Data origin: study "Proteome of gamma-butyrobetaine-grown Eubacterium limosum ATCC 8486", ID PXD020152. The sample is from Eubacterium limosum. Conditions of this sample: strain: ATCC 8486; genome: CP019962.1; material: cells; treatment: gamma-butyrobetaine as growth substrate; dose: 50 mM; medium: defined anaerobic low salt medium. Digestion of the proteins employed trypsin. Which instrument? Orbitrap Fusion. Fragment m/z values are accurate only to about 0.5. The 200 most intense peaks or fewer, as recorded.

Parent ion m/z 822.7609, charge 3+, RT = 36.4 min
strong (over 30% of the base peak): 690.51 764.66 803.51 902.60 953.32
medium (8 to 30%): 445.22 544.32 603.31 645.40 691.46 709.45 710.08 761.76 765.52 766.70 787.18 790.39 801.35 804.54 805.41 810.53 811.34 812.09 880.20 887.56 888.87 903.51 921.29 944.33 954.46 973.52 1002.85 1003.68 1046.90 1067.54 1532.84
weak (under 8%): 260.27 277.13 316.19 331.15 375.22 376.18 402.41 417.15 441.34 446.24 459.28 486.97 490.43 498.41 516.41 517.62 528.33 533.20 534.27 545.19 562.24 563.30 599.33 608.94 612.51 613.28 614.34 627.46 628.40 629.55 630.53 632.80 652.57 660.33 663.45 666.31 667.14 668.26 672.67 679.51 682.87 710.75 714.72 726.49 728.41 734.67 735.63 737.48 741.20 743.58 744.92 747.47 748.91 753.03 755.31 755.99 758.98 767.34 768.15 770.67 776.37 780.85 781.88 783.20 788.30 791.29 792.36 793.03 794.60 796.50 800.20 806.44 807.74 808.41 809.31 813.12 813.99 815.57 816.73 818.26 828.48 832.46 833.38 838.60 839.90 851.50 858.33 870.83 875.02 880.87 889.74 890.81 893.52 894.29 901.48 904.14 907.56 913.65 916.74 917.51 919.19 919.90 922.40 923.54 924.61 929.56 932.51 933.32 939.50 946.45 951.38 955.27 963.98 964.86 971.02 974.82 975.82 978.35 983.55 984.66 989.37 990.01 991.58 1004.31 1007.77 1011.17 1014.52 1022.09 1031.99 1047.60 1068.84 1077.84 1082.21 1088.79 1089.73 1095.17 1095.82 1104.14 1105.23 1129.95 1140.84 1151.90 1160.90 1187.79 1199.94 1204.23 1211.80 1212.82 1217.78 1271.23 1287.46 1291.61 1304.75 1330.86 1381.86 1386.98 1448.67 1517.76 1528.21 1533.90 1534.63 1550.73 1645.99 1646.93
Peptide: EGFEVTYLPVDKDGLISLDDLK - high, 99%
PTMs: none; Mass error: +1.3 ppm; Bond coverage: 10 of 21; Residues whose order the peaks leave open: E1-F3, Y7-L8, P9-D13, G14-L15, L18-D19, D20-K22
Explained peaks: y3+ = 375.22 | b4-H2O+ = 445.22 | b4-H2O+ isotope = 446.24 | b5-H2O+ = 544.32 | b5-H2O+ isotope = 545.19 | b5+ = 562.24 | y5+ = 603.31 | b6-H2O+ = 645.40 | y6+ = 690.51 | y6+ isotope = 691.46 | y14++ = 764.66 | y7+ = 803.51 | y7+ isotope = 804.54 | y15-H2O++ = 812.09 | b16-H2O++ = 880.20 | b16++ = 888.87 | y16++ = 902.60 | b8-H2O+ = 921.29 | b8-H2O+ isotope = 922.40 | b8+ = 939.50 | y17++ = 953.32 | y9+ = 973.52 | y18++ = 1002.85 | b19++ = 1046.90 | y19++ = 1067.54